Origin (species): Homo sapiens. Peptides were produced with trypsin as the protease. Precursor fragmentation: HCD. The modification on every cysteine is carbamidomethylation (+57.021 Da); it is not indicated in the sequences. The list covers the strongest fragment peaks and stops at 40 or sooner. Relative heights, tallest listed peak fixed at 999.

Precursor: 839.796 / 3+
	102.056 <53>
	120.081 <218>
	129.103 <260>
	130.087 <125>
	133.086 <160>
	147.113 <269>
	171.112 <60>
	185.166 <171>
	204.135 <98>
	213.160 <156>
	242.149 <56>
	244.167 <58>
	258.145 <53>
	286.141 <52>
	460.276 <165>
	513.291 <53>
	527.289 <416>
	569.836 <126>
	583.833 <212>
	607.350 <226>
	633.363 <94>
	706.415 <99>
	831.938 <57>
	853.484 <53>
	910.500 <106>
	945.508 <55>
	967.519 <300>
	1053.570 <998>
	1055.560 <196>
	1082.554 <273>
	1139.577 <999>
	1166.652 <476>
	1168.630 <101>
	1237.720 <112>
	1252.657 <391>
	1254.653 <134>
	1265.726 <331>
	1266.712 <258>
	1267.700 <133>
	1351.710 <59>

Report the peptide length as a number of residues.
Its length is 24 residues.

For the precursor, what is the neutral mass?
2516.366 Da, from (m/z − 1.00728) × 3.

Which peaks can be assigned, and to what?
147.113 is y1; 460.276 is y4; 607.350 is y5; 706.415 is y6; 853.484 is y7; 910.500 is y8; 967.519 is y9; 1082.554 is y10; 1139.577 is y11; 1252.657 is y12; 1351.710 is y13; 171.112 is b2; 1053.570 is b10; 527.289 is b10(2+); 1166.652 is b11; 583.833 is b11(2+); 1265.726 is b12; 633.363 is b12(2+); 129.103 is y1-18; 130.087 is y1-17; 258.145 is y2-18; 1237.720 is a12; 185.166 is internal-IV-28; 213.160 is internal-IV; 286.141 is internal-IGD; 102.056 is imm(E); 120.081 is imm(F)

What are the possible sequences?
{"GILERLNAGEIVIGDGGFVFALEK": "high, 99%"}

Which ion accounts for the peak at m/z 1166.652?
The m/z 1166.652 peak is b11, meaning the first 11 residues (GILERLNAGEI), charge 1+.